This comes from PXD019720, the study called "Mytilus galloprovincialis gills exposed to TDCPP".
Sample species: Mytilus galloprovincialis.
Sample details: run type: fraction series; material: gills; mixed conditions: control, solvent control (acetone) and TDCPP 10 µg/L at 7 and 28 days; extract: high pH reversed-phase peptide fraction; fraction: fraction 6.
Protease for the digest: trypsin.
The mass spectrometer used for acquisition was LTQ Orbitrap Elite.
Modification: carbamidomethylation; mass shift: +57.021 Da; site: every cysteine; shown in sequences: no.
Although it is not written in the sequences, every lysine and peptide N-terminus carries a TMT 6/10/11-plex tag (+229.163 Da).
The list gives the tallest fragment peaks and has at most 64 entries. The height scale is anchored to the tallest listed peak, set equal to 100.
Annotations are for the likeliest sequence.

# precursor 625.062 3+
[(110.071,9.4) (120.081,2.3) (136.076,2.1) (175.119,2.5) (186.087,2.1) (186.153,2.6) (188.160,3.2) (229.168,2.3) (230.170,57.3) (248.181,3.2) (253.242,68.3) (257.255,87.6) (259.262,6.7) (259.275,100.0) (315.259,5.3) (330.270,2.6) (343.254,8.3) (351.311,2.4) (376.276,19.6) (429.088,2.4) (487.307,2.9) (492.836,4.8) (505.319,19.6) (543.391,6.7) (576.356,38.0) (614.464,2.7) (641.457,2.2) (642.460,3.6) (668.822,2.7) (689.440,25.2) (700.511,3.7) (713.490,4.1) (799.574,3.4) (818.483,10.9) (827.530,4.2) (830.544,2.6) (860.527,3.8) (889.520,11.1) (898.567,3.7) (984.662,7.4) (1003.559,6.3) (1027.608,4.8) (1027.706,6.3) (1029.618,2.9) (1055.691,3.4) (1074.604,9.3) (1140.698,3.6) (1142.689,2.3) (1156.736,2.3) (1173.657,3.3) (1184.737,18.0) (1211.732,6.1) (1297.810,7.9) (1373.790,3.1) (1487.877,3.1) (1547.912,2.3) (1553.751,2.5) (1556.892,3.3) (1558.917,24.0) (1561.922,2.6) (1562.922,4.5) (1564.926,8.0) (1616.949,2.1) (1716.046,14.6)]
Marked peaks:
ion	m/z
y1 +K	376.276
y2 +E	505.319
y3 +A	576.356
y4 +L	689.440
y5 +E	818.483
y6 +A	889.520
y7 +N	1003.559
y8 +A	1074.604
y9 +V	1173.657
b1 +L	343.254
b2 +K	700.511
b3 +V	799.574
b5 +AN	984.662
b5²⁺	492.836
b6 +A	1055.691
b7 +E	1184.737
y2-H2O	487.307
a1	315.259
a6	1027.706
intact tag	230.170
Best candidate: LKVANAELAEK 99%
Monoisotopic mass: 1872.1653 Da
Share of listed intensity explained: 38%
Bonds covered: 10 of 10
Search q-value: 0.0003
Measured neutral mass: 1872.164 Da
Order not fixed by the main ion series: none